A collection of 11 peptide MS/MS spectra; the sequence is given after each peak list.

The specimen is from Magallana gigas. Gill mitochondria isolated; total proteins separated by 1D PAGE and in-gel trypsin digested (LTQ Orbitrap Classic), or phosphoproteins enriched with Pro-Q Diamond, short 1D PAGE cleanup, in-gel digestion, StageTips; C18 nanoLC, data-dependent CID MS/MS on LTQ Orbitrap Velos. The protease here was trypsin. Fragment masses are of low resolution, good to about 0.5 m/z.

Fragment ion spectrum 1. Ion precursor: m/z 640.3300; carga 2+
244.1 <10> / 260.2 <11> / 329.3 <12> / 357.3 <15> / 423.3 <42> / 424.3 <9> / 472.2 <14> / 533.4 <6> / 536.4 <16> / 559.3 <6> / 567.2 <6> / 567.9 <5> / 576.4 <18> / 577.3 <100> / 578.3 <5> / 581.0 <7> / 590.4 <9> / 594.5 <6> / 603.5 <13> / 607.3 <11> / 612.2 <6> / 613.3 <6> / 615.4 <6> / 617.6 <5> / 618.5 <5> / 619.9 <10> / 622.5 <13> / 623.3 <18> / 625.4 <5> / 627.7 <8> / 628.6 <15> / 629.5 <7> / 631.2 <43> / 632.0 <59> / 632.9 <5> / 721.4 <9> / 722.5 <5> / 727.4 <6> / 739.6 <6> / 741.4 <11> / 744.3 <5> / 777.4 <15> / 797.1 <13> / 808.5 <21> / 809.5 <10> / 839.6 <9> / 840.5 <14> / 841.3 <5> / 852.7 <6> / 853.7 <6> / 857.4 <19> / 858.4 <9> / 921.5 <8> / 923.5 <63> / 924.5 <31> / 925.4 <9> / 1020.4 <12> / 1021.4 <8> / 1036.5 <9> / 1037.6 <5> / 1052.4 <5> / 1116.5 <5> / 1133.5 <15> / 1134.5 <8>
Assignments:
  260.2 y2+
  423.3 y3+
  536.4 y4+
  607.3 y5+
  721.4 y6+
  808.5 y7+
  923.5 y8+
  1036.5 y9+
  576.4 y10++
  244.1 b3+
  357.3 b4+
  472.2 b5+
  559.3 b6+
  744.3 b8+
  857.4 b9+
  1020.4 b10+
  1133.5 b11+
  590.4 y5-NH3+
  727.4 b8-NH3+
  840.5 b9-NH3+
  1116.5 b11-NH3+
  329.3 a4+
  631.2 precursor-H2O++
  424.3 y3+ isotope
  722.5 y6+ isotope
  809.5 y7+ isotope
  841.3 b9-NH3+ isotope
  858.4 b9+ isotope
  924.5 y8+ isotope
  1021.4 b10+ isotope
  1037.6 y9+ isotope
Top hit: GADIDSNALYIK
Match confidence: 99%
Backbone bonds with an ion: 10 of 11
Precursor neutral mass: 1278.645 Da
Order taken from the database: G1-A2

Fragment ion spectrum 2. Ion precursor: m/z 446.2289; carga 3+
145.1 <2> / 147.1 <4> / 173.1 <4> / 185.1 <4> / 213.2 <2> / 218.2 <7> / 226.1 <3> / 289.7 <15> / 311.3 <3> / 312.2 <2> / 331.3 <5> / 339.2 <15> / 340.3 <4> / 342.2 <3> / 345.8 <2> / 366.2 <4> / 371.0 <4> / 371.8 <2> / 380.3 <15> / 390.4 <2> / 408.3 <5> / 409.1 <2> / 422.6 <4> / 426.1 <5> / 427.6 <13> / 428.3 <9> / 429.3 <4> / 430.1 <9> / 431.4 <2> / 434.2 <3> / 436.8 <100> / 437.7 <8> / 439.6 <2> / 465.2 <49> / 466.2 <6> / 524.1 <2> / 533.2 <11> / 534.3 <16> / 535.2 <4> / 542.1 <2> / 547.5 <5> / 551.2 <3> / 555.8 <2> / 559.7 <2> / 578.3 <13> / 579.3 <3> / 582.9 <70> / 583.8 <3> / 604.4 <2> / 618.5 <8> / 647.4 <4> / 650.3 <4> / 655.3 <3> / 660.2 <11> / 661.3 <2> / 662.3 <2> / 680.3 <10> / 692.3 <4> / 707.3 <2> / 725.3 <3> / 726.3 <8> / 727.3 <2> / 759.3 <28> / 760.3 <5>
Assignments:
  147.1 y1+
  465.2 y4+
  578.3 y5+
  289.7 y5++
  339.2 y6++
  660.2 b6+
  759.3 b7+
  380.3 b7++
  436.8 b8++
  426.1 b4-H2O+
  466.2 y4+ isotope
  579.3 y5+ isotope
  661.3 b6+ isotope
  760.3 b7+ isotope
Top hit: KGEESEVIGFNK
Match confidence: 99%
Backbone bonds with an ion: 4 of 11
Precursor neutral mass: 1335.665 Da
Order taken from the database: K1-E6, G9-N11

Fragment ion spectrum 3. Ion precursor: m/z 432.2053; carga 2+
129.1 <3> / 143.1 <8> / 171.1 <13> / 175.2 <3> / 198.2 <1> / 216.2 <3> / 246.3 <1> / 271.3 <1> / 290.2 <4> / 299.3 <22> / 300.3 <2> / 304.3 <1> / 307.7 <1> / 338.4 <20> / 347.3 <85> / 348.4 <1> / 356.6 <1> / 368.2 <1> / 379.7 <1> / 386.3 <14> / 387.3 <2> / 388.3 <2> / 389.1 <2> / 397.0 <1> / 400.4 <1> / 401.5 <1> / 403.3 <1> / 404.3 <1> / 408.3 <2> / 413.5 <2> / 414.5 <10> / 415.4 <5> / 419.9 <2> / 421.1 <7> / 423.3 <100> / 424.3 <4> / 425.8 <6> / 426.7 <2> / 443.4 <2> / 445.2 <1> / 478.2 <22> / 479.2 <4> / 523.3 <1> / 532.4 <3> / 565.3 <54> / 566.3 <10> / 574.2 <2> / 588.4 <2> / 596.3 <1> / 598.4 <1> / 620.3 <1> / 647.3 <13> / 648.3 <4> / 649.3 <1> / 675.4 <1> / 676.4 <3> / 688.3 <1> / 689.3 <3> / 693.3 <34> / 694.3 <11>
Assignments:
  175.2 y1+
  290.2 y2+
  421.1 y3+
  478.2 y4+
  565.3 y5+
  693.3 y6+
  347.3 y6++
  171.1 b2+
  299.3 b3+
  386.3 b4+
  574.2 b6+
  689.3 b7+
  676.4 y6-NH3+
  338.4 y6-H2O++
  143.1 a2+
  423.3 precursor-H2O++
  387.3 b4+ isotope
  479.2 y4+ isotope
  566.3 y5+ isotope
  694.3 y6+ isotope
Top hit: GIQSGMDR
Match confidence: 99%
Backbone bonds with an ion: 6 of 7
Precursor neutral mass: 862.396 Da
Order taken from the database: G1-I2

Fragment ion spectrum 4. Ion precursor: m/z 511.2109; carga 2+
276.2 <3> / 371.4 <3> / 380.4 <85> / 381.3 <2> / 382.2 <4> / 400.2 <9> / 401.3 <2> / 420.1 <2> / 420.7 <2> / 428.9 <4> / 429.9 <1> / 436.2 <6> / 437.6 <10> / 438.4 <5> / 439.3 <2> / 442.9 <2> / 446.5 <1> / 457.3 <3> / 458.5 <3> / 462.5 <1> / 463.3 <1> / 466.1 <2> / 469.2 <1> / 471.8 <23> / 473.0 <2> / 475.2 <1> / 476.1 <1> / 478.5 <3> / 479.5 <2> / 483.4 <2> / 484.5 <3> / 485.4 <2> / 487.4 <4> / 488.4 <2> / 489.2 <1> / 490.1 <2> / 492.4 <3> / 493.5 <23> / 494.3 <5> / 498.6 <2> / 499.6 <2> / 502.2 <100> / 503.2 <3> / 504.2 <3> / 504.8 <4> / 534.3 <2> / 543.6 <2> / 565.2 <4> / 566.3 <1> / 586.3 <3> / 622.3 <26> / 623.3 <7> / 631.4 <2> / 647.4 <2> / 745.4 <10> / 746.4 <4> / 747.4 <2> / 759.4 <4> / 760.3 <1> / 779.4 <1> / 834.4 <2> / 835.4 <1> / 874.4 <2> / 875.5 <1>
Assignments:
  436.2 y3+
  565.2 y4+
  622.3 y5+
  759.4 y6+
  380.4 y6++
  437.6 y7++
  400.2 b3+
  457.3 b4+
  586.3 b5+
  382.2 b3-H2O+
  502.2 precursor-H2O++
  401.3 b3+ isotope
  566.3 y4+ isotope
  623.3 y5+ isotope
  760.3 y6+ isotope
Top hit: FDHGETC[Carbamidomethyl]R
Match confidence: 99%
Backbone bonds with an ion: 5 of 7
Precursor neutral mass: 1020.407 Da
Order taken from the database: T6-R8

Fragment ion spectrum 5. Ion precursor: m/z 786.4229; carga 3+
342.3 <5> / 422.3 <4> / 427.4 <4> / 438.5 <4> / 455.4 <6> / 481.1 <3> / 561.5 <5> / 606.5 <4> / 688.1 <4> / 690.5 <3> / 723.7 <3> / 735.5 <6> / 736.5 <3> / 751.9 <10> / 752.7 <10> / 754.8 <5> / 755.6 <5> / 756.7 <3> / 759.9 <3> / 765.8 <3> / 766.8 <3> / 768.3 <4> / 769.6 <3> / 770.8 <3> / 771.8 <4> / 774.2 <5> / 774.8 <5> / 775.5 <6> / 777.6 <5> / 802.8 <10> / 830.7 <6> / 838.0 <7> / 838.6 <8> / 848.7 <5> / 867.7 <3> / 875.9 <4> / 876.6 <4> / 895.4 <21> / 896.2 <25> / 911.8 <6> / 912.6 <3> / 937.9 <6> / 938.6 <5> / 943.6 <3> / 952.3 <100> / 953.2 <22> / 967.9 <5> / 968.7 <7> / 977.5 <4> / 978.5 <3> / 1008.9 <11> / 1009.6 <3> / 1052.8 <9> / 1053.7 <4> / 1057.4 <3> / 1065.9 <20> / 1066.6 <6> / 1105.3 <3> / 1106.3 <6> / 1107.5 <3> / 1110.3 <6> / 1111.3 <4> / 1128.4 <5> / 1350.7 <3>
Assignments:
  688.1 y12++
  751.9 y14++
  802.8 y15++
  838.0 y16++
  952.3 y18++
  1008.9 y19++
  1065.9 y20++
  455.4 b4+
  895.4 y17++ or b9-NH3+
Top hit: LNNIIDATGASSYHGFLPVLVR
Match confidence: 90%
Backbone bonds with an ion: 7 of 21
Precursor neutral mass: 2356.247 Da
Order taken from the database: L1-N2, I5-D6, G9-A10, S11-R22

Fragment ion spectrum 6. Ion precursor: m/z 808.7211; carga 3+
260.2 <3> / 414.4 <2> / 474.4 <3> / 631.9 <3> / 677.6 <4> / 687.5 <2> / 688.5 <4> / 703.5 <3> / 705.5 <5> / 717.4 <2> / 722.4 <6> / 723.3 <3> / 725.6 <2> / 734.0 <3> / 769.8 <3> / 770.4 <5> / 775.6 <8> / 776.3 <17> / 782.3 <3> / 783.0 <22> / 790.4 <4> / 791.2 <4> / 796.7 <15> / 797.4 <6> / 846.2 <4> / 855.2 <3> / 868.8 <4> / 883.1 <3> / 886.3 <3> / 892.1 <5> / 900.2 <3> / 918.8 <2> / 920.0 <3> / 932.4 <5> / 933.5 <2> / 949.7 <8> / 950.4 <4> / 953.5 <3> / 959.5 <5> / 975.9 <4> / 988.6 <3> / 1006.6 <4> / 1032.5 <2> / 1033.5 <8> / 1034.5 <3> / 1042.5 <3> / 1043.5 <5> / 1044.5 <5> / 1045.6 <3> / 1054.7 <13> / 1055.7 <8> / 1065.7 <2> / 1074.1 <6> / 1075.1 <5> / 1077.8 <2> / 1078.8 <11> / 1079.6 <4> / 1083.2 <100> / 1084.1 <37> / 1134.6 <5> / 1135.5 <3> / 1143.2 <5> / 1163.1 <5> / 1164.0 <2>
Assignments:
  474.4 y4+
  688.5 y6+
  932.4 y8+
  1033.5 y9+
  1134.6 y10+
  705.5 y12++
  892.1 y15++
  949.7 y16++
  1054.7 y18++
  1083.2 y19++
  1163.1 y20++
  886.3 b8+
  1032.5 b18++
  933.5 y8+ isotope
  1034.5 y9+ isotope
  1135.5 y10+ isotope
Top hit: VC[Carbamidomethyl]GPLDEDEKFTTEDVDLLTK
Match confidence: 99%
Backbone bonds with an ion: 13 of 20
Precursor neutral mass: 2423.141 Da
Order taken from the database: P4-L5, E7-D8, K10-F11, E14-D15, V16-D17, L19-K21

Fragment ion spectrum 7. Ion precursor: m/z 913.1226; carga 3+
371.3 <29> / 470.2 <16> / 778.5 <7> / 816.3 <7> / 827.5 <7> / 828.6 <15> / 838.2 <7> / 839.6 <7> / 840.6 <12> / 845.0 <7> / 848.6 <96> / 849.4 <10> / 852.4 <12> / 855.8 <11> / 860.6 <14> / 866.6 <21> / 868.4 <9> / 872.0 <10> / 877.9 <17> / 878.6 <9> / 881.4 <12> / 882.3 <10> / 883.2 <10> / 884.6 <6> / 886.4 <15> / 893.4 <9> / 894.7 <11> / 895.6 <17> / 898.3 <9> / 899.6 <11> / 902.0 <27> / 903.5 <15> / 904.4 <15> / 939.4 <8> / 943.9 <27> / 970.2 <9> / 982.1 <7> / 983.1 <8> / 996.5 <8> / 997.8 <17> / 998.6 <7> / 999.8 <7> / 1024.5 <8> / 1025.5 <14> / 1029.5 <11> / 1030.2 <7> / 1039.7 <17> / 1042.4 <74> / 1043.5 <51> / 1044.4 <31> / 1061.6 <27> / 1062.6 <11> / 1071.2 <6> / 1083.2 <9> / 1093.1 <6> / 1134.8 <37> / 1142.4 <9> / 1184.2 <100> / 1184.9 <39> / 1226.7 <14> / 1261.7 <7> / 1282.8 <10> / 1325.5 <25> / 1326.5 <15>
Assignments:
  371.3 y3+
  470.2 y4+
  998.6 y9+
  848.6 y15++
  898.3 y16++
  886.4 b8+
  1042.4 b10+
  1134.8 b21++
  1184.2 b22++
  839.6 y15-H2O++
  868.4 b8-H2O+
  1024.5 b10-H2O+
  1025.5 b10-NH3+
  1043.5 b10+ isotope
Top hit: LLSDEEQAGVPLETEQGQDEVVPVR
Match confidence: 90%
Backbone bonds with an ion: 6 of 24
Precursor neutral mass: 2736.346 Da
Order taken from the database: L1-A8, P11-Q16, G17-V21, P23-R25

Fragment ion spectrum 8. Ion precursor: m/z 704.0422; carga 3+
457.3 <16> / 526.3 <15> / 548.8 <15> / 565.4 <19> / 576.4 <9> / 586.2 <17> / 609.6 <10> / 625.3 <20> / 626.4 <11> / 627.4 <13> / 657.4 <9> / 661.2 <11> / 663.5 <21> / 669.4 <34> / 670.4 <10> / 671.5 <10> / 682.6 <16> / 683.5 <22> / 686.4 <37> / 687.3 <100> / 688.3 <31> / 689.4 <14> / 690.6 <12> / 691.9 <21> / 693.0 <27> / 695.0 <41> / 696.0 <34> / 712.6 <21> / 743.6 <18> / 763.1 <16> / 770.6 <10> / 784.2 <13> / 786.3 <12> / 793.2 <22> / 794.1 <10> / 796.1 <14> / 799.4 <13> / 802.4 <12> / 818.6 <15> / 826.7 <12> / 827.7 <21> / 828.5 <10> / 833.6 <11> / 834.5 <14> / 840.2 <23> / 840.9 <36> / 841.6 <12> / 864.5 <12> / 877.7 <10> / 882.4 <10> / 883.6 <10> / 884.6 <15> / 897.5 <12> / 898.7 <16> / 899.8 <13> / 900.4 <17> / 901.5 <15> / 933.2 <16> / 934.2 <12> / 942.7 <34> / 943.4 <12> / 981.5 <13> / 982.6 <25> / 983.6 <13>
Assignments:
  457.3 y3+
  586.2 y4+
  687.3 y5+
  786.3 y6+
  900.4 y7+
  565.4 y9++
  743.6 y13++
  793.2 y14++
  942.7 y17++
  526.3 b5+
  625.3 b6+
  981.5 b10+
  712.6 b14++
  763.1 b15++
  827.7 b16++
  982.6 b18++
  688.3 y5+ isotope
Top hit: ILEGIVGSIVTQNVTEYM[Oxidation]K
Match confidence: 99%
Backbone bonds with an ion: 10 of 18
Precursor neutral mass: 2109.105 Da
Order taken from the database: E3-I5, G7-V10, T11-Q12, Y17-M18

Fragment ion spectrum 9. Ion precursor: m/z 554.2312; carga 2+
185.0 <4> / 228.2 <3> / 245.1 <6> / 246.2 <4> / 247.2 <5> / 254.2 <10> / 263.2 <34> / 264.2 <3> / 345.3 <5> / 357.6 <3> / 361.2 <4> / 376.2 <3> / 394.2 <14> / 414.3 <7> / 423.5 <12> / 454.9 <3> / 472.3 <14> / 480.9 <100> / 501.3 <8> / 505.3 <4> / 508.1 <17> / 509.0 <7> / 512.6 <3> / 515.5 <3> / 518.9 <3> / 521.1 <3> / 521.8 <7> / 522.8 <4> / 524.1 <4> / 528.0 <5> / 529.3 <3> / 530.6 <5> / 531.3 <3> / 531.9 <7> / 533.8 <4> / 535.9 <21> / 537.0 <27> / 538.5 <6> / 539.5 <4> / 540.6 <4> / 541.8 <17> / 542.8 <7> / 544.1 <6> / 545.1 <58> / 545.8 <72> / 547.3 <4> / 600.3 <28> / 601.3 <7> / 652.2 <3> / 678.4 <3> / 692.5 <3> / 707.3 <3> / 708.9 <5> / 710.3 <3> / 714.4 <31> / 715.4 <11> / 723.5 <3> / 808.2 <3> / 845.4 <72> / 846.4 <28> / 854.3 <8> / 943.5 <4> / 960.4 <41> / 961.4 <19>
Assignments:
  263.2 y2+
  394.2 y3+
  508.1 y4+
  854.3 y7+
  254.2 b2+
  414.3 b3+
  501.3 b4+
  600.3 b5+
  714.4 b6+
  845.4 b7+
  423.5 b7++
  960.4 b8+
  480.9 b8++
  245.1 y2-H2O+
  376.2 y3-H2O+
  943.5 b8-NH3+
  545.1 precursor-H2O++
  509.0 y4+ isotope
  601.3 b5+ isotope
  715.4 b6+ isotope
  846.4 b7+ isotope
  961.4 b8+ isotope
Top hit: RPC[Carbamidomethyl]SVNMDE
Match confidence: 99%
Backbone bonds with an ion: 7 of 8
Precursor neutral mass: 1106.448 Da
Order taken from the database: R1-P2

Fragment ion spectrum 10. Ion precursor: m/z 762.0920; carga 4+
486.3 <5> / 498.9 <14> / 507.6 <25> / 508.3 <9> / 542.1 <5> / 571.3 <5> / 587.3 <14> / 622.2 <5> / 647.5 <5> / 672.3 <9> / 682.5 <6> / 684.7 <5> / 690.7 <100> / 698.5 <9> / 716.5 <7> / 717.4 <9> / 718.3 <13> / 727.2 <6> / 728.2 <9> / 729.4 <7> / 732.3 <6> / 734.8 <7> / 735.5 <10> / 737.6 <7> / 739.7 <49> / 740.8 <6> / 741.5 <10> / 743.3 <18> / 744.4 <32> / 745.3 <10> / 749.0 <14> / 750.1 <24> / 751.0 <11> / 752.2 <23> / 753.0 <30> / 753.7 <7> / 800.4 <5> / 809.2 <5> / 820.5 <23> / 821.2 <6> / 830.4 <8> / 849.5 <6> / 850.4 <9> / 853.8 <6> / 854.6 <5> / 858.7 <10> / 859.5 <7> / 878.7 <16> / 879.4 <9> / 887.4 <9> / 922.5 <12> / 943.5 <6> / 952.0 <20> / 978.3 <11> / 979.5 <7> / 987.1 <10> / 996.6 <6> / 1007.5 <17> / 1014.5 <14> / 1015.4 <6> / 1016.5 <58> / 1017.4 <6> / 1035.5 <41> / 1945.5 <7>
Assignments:
  486.3 y4+
  587.3 y5+
  716.5 y6+
  830.4 y7+
  1014.5 y9+
  507.6 y9++
  749.0 y20+++
  858.7 b16++
  952.0 b18++
  1016.5 b19++
  996.6 y9-H2O+
  542.1 b6-NH3+
  800.4 b15-H2O++
  1007.5 b19-H2O++
  1015.4 y9+ isotope
Top hit: NSGQGDQNQQTDKDTVGEEPSNETPIEK
Match confidence: 90%
Backbone bonds with an ion: 8 of 27
Organism: Magallana gigas
Precursor neutral mass: 3044.339 Da
Order taken from the database: N1-N8, Q9-V16, G17-E18, P20-S21, P25-K28

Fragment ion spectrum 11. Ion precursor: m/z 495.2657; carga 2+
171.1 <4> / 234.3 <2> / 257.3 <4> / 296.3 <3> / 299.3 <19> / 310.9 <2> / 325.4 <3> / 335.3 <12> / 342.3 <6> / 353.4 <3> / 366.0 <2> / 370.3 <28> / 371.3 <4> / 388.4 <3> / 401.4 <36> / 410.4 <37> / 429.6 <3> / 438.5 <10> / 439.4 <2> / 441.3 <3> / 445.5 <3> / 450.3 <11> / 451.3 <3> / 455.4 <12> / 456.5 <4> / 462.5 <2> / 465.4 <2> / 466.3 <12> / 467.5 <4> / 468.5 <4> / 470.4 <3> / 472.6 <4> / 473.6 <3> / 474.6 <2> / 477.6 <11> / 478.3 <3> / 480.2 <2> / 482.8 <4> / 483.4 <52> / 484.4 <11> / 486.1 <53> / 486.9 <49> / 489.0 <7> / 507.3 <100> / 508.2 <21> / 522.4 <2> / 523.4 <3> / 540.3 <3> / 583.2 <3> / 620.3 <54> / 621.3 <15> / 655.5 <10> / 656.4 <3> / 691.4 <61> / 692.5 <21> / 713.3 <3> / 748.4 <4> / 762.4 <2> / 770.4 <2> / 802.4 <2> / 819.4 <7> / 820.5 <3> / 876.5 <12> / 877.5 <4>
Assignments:
  234.3 y2+
  335.3 y3+
  450.3 y4+
  507.3 y5+
  620.3 y6+
  691.4 y7+
  819.4 y8+
  410.4 y8++
  876.5 y9+
  171.1 b2+
  299.3 b3+
  370.3 b4+
  483.4 b5+
  540.3 b6+
  655.5 b7+
  802.4 y8-NH3+
  401.4 y8-H2O++
  353.4 b4-NH3+
  465.4 b5-H2O+
  466.3 b5-NH3+
  522.4 b6-H2O+
  523.4 b6-NH3+
  342.3 a4+
  455.4 a5+
  486.1 precursor-H2O++
  371.3 b4+ isotope
  451.3 y4+ isotope
  467.5 b5-NH3+ isotope
  484.4 b5+ isotope
  508.2 y5+ isotope
  621.3 y6+ isotope
  656.4 b7+ isotope
  692.5 y7+ isotope
  820.5 y8+ isotope
  877.5 y9+ isotope
Top hit: LGQAIGDTSK
Match confidence: 99%
Backbone bonds with an ion: 8 of 9
Precursor neutral mass: 988.517 Da
Order taken from the database: S9-K10